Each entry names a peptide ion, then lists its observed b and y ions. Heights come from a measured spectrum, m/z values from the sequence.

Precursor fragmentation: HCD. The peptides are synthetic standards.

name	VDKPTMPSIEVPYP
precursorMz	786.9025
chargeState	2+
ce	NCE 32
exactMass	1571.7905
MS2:
116.071 <100%> = y1
215.103 <1%> = b2
279.134 <36%> = y2
343.198 <4%> = b3
376.187 <99%> = y3
428.715 <2%> = b8++
440.250 <5%> = b4
475.255 <11%> = y4
485.257 <3%> = b9++
541.298 <5%> = b5
549.779 <15%> = b10++
599.313 <6%> = b11++
647.839 <6%> = b12++
672.339 <57%> = b6
769.391 <16%> = b7
856.423 <13%> = b8
901.467 <3%> = y8
969.507 <17%> = b9
1098.550 <60%> = b10
1197.618 <82%> = b11
1230.608 <1%> = y11
1294.671 <2%> = b12
1457.734 <18%> = b13

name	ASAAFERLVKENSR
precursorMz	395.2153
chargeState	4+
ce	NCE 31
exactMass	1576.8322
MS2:
159.076 <33%> = b2
175.119 <23%> = y1
230.114 <4%> = b3
262.151 <24%> = y2
317.169 <4%> = y5++
334.533 <2%> = y8+++
376.194 <10%> = y3
423.246 <1%> = y7++
426.570 <13%> = y10+++
450.249 <26%> = y11+++
468.581 <1%> = b13+++
473.928 <16%> = y12+++
501.296 <11%> = y8++
502.939 <8%> = y13+++
505.237 <22%> = y4
565.817 <30%> = y9++
633.331 <18%> = y5
639.352 <78%> = y10++
674.870 <100%> = y11++
702.367 <1%> = b13++
710.389 <10%> = y12++
732.400 <3%> = y6
845.484 <3%> = y7

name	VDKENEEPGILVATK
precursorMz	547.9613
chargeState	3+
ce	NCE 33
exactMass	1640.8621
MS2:
147.113 <15%> = y1
215.103 <9%> = b2
248.160 <15%> = y2
319.198 <27%> = y3
343.198 <4%> = b3
358.167 <6%> = b6++
399.758 <100%> = y8++
418.266 <22%> = y4
422.688 <7%> = b7++
471.214 <2%> = b8++
472.240 <7%> = b4
531.350 <38%> = y5
556.267 <2%> = b10++
586.283 <6%> = b5
612.809 <2%> = b11++
644.434 <11%> = y6
701.456 <37%> = y7
714.391 <11%> = y13++
715.326 <25%> = b6
771.904 <5%> = y14++
798.508 <79%> = y8
844.368 <13%> = b7
927.551 <2%> = y9
998.443 <5%> = b9

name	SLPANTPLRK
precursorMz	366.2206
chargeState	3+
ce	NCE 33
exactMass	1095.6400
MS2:
147.113 <40%> = y1
201.123 <27%> = b2
257.179 <9%> = y4++
303.214 <6%> = y2
307.703 <2%> = y5++
364.724 <4%> = y6++
400.243 <10%> = y7++
416.298 <17%> = y3
448.769 <23%> = y8++
513.351 <100%> = y4
614.398 <38%> = y5
728.441 <90%> = y6
799.478 <93%> = y7